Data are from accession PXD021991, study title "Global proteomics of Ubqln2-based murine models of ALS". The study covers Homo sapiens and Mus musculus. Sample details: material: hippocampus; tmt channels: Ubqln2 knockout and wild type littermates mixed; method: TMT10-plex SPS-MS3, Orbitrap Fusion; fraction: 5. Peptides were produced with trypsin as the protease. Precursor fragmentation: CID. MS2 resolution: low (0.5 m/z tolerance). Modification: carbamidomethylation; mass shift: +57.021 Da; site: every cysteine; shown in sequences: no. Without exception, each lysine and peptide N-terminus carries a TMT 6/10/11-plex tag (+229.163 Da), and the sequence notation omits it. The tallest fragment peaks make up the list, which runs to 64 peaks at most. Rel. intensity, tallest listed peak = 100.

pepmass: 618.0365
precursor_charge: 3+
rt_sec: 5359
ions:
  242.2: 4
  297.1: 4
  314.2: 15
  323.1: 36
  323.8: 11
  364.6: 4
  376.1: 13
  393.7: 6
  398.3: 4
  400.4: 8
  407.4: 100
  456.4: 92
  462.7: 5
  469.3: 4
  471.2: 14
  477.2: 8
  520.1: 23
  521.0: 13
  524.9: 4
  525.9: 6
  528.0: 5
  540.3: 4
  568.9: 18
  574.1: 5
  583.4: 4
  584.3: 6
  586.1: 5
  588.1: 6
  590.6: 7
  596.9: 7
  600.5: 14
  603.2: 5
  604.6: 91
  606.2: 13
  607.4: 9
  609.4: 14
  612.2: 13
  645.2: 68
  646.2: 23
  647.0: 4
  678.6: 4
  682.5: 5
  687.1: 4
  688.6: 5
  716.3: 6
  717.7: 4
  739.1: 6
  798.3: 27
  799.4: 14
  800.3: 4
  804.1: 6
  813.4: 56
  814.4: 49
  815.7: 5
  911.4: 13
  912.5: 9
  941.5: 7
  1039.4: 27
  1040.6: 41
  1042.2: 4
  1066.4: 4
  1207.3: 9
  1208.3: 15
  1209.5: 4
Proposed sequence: AEASPIIQPAPATK [99%]
Modifications: only the fixed ones
Theoretical neutral mass: 1851.0871 Da
Mass error: +0.3 ppm
Intensity explained: 65%
Bond coverage: 9 of 13
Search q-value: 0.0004
Measured neutral mass: 1851.088 Da
Order not fixed by the main ion series: A1-S4, P11-A12
Annotation:
407.4 → y6++
456.4 → b7++
604.6 → b10++
645.2 → y4
813.4 → y6
323.1 → y4++
1039.4 → b8
798.3 → b6
646.2 → y4 M+1
520.1 → b8++
568.9 → b9++
799.4 → b6 M+1
471.2 → y7++
911.4 → b7
612.2 → p-H2O+++
376.1 → y1
912.5 → b7 M+1
477.2 → y2
941.5 → y7
584.3 → y9++
588.1 → b4
716.3 → y5